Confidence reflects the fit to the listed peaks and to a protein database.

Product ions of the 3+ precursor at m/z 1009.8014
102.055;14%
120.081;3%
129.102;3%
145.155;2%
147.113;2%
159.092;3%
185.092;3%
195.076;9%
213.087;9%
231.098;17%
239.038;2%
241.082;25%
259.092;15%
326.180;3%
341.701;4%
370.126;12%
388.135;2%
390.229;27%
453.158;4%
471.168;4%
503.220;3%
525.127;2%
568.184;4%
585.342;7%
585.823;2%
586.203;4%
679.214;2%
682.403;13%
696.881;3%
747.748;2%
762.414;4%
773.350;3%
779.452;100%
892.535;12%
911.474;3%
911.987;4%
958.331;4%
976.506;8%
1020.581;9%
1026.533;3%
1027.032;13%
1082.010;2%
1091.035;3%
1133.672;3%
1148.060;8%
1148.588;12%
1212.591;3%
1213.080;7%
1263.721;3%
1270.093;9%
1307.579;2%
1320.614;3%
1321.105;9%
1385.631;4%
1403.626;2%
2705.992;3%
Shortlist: {"EEETDENETEWLMEEIQLPPPRQGK": "99%"}
Modifications: none
Backbone bonds with an ion: 15 of 24
Protein match: Cation-independent mannose-6-phosphate receptor (IGF2R, P11717)
Location: 2359-2383
Protein's organism: Homo sapiens
Neutral mass: 3026.382 Da
Assignments:
102.055 → a1
129.102 → y1-H2O
147.113 → y1
159.092 → W immonium
231.098 → a2
241.082 → b2-H2O
259.092 → b2
341.701 → y6++
370.126 → b3-H2O
388.135 → b3
390.229 → y7++
471.168 → b4-H2O
585.342 → y5
586.203 → b5-H2O
682.403 → y6
762.414 → y7-NH3
779.452 → y7
892.535 → y8
911.474 → y15++
958.331 → b8-H2O
1020.581 → y9
1026.533 → y17++
1091.035 → y18++
1133.672 → y10
1148.060 → y19++
1212.591 → y20++
1270.093 → y21++
1320.614 → y22++
1321.105 → y22++ 13C
1403.626 → b23-H2O++

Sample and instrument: Organism: Homo sapiens. Recorded for this sample: method: Q Exactive, LC-MS/MS. Digest: trypsin. Which fragmentation method? HCD.